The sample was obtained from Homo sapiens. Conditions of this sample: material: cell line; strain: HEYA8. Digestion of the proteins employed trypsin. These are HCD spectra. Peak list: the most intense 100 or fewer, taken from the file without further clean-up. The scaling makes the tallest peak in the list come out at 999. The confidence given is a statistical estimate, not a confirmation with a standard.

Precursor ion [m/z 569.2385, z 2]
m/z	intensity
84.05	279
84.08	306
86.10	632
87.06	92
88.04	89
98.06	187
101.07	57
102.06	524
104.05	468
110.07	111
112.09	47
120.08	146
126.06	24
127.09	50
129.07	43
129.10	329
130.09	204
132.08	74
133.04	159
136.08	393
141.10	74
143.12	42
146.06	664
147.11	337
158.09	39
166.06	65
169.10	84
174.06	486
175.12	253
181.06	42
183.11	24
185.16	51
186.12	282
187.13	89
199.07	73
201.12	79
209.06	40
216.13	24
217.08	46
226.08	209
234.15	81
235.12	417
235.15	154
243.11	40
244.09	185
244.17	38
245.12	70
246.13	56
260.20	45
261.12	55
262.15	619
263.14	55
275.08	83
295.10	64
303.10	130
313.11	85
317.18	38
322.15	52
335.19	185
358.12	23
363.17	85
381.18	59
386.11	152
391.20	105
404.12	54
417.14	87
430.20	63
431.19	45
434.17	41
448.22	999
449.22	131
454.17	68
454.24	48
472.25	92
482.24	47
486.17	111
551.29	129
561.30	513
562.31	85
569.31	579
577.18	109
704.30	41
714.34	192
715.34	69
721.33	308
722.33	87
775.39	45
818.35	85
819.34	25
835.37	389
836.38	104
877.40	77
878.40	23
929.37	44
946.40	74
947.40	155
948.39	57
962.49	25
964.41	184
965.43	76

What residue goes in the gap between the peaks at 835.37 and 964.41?
The gap equals 129.04 and corresponds to glutamate (E), which has a residue mass of 129.04.

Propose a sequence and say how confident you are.
(+42.01)-MENC(+57.02)LGESR
ID confidence: near certain

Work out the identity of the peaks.
84.05 -> E-H2O immonium, 86.10 -> L/I immonium, 87.06 -> N immonium, 102.06 -> E immonium, 104.05 -> M immonium, 112.09 -> R-NH3 immonium, 133.04 -> C(cam) immonium, 146.06 -> a1, 158.09 -> y1-NH3, 174.06 -> b1, 175.12 -> y1, 199.07 -> int ES-H2O, 217.08 -> int ES, 226.08 -> int EN-H2O, 244.09 -> int EN, 245.12 -> y2-NH3, 262.15 -> y2, 275.08 -> int NC(+57.02), 303.10 -> b2, 386.11 -> int ENC(+57.02)-H2O, 391.20 -> y3, 404.12 -> int ENC(+57.02), 417.14 -> b3, 430.20 -> y4-H2O, 431.19 -> y4-NH3, 448.22 -> y4, 449.22 -> y4 iso1, 561.30 -> y5, 562.31 -> y5 iso1, 577.18 -> b4, 704.30 -> y6-NH3, 721.33 -> y6, 722.33 -> y6 iso1, 818.35 -> y7-NH3, 819.34 -> y7-NH3 iso1, 835.37 -> y7, 836.38 -> y7 iso1, 946.40 -> y8-H2O, 947.40 -> y8-NH3, 964.41 -> y8

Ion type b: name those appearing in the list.
b1, b2, b3 and b4.

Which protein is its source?
LIM domain and actin-binding protein 1 (LIMA1, Q9UHB6), residues 161 to 169.